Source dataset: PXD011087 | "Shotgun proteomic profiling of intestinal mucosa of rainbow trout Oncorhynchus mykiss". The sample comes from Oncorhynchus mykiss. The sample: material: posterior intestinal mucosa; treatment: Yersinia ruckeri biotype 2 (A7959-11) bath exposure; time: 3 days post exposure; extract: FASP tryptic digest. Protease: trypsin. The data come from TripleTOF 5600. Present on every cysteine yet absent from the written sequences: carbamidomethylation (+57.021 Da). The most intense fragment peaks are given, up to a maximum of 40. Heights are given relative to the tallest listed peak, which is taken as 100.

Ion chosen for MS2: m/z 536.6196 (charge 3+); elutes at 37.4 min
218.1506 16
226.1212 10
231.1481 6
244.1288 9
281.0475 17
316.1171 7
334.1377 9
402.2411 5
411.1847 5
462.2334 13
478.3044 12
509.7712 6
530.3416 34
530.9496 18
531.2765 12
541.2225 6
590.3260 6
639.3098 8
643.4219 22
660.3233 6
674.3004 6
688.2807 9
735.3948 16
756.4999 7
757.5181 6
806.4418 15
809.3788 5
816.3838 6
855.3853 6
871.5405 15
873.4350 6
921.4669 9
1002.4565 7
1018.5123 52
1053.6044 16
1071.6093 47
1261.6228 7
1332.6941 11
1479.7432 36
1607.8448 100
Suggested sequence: KFADKPDAGAEFIAK
Probability: 99%
Modifications: none
Molecular formula: C74H114N18O22
Share of listed intensity explained: 57%
Observed mass: 1606.837 Da
Residues whose order the peaks leave open: G9-E11, A14-K15
Peak labels:
218.1506 16 y2
226.1212 10 n/a
231.1481 6 n/a
244.1288 9 n/a
281.0475 17 n/a
316.1171 7 n/a
334.1377 9 int(FAD)
402.2411 5 n/a
411.1847 5 n/a
462.2334 13 b4
478.3044 12 y4
509.7712 6 y10(2+)
530.3416 34 n/a
530.9496 18 p-NH3(3+)
531.2765 12 n/a
541.2225 6 int(PDAGAE)
590.3260 6 b5
639.3098 8 b12(2+)
643.4219 22 n/a
660.3233 6 n/a
674.3004 6 n/a
688.2807 9 n/a
735.3948 16 y7
756.4999 7 n/a
757.5181 6 n/a
806.4418 15 y8
809.3788 5 n/a
816.3838 6 n/a
855.3853 6 n/a
871.5405 15 n/a
873.4350 6 b8
921.4669 9 y9
1002.4565 7 n/a
1018.5123 52 y10
1053.6044 16 n/a
1071.6093 47 n/a
1261.6228 7 y12
1332.6941 11 y13
1479.7432 36 y14
1607.8448 100 p